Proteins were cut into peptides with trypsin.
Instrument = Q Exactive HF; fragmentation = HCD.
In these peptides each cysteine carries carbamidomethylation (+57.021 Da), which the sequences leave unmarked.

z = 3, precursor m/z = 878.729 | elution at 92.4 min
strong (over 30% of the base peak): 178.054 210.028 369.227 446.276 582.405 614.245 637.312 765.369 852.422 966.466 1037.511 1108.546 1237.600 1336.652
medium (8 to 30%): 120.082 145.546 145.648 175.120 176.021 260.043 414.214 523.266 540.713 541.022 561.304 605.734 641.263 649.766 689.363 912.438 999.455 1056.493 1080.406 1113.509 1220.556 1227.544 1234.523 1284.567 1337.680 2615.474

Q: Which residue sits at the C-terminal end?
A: Residue: arginine (R).

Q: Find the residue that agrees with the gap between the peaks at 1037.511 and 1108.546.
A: Spacing 71.035 -> alanine (A), residue mass 71.037.

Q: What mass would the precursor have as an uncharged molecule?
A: Mass (neutral) 2633.165 Da, computed as (m/z − 1.00728) × 3.

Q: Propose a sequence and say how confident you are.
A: QM[+15.9949]REM[+15.9949]EENFAVEAANYQDTIGR - very strong

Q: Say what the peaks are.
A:
1037.51 y9
1237.60 y11
1108.55 y10
614.25 b9 2+
966.47 y8
446.28 y4
1336.65 y12
852.42 y7
540.71 b8 2+
605.73 b9-NH3 2+
120.08 Imm-F
649.77 b10 2+
1080.41 b8
689.36 y6
561.30 y5
1234.52 b10-CH4SO
175.12 y1
1220.56 y11-NH3

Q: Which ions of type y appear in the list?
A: y1, y4, y5, y6, y7, y8, y9, y10, y11 and y12.

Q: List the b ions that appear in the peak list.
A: b8, b9 and b10.

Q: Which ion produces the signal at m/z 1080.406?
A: The ion b8 accounts for m/z 1080.406: the first 8 residues (QMREMEEN), charge 1+.

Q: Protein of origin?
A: Vimentin (VIM, P08670), residues 343 to 364.